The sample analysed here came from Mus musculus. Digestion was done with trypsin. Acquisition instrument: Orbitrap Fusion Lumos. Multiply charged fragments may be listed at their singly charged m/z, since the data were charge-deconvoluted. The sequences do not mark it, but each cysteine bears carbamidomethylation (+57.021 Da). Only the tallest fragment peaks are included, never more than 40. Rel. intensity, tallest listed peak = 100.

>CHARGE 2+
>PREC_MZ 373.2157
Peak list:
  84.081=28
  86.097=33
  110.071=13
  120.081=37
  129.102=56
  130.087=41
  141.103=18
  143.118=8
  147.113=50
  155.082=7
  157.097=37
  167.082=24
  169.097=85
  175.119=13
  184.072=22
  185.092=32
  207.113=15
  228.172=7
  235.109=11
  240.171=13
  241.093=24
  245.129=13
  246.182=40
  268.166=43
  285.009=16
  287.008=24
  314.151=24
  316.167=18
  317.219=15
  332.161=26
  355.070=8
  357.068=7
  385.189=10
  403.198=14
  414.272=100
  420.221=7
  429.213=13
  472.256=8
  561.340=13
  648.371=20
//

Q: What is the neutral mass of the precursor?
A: By the relation M = (m/z − 1.00728) × 2, M is 744.417 Da.

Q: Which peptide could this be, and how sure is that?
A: PSFPAVK
Estimated confidence: 99%

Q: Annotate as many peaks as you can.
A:
147.113 → y1 +K
246.182 → y2 +V
317.219 → y3 +A
414.272 → y4 +P
561.340 → y5 +F
648.371 → y6 +S
185.092 → b2 +PS
332.161 → b3 +F
429.213 → b4 +P
129.102 → y1-H2O
130.087 → y1-NH3
228.172 → y2-H2O
167.082 → b2-H2O
314.151 → b3-H2O
157.097 → a2
141.103 → internal PA-CO
169.097 → internal PA
207.113 → internal SF-CO
235.109 → internal SF
245.129 → internal FP
268.166 → internal PAV
316.167 → internal FPA
403.198 → internal SFPA
84.081 → imm. K-NH3
120.081 → imm. F

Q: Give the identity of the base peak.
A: Assignment for m/z 414.272: y4, i.e. the last 4 residues (PAVK), charge 1+.